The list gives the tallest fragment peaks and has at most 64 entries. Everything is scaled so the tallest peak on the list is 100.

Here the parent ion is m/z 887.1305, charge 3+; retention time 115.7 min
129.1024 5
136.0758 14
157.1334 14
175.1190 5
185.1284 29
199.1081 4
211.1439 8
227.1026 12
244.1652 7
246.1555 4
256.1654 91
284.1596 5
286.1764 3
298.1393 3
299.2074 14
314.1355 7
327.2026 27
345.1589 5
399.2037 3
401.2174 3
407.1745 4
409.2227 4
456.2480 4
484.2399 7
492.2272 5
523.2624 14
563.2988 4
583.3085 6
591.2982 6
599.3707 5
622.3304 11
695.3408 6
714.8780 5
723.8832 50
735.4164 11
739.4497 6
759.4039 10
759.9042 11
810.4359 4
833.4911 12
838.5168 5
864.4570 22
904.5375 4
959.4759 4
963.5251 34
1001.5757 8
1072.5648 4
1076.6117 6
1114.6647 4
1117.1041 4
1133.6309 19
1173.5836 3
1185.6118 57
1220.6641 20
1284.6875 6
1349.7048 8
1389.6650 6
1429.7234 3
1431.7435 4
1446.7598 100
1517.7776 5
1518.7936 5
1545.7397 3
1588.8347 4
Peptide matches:
1. C[Pyro-carbamidomethyl]IGLPGDHIQVTDGVLYVNGKPVPK - 35%
Neutral mass: 2658.370 Da
Fragment assignments:
* 244.17 = y2 +PK
* 739.45 = y7
* 838.52 = y8 +V
* 1001.58 = y9 +Y
* 1114.66 = y10 +L
* 1117.10 = y21^2
* 1173.58 = b11
* 1389.67 = b13 +TD
* 695.34 = b13^2
* 1545.74 = b15 +GV
* 129.10 = y1-H2O
* 735.42 = y14-NH3^2
* 136.08 = Imm-Y

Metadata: Digest: trypsin. MS instrument: Orbitrap Exploris 480 | fragmentation: HCD.